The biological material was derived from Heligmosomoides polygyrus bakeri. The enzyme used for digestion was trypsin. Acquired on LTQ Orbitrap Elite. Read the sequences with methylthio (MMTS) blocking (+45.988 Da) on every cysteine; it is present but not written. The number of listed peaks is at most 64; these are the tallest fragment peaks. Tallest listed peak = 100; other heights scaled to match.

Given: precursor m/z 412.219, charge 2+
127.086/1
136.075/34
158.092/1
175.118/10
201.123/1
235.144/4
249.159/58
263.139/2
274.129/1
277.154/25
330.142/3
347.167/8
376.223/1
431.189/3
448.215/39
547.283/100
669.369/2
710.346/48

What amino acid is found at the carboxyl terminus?
R, that is, arginine.

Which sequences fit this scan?
IYVTGDR (prob. 99%)

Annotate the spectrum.
mz,ion
175.118,y1 +R
347.167,y3 +GD
448.215,y4 +T
547.283,y5 +V
710.346,y6 +Y
277.154,b2 +IY
376.223,b3 +V
158.092,y1-NH3
330.142,y3-NH3
431.189,y4-NH3
249.159,a2
201.123,internal VT
235.144,internal YV-CO
263.139,internal YV
136.075,Y immonium

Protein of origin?
F-BAR domain-containing protein (HPBE_LOCUS9834, A0A3P7ZEG5), residues 1504 to 1510.

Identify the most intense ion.
Peak m/z 547.283 -> y5: the last 5 residues (VTGDR), charge 1+.

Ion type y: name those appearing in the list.
y1, y3, y4, y5 and y6.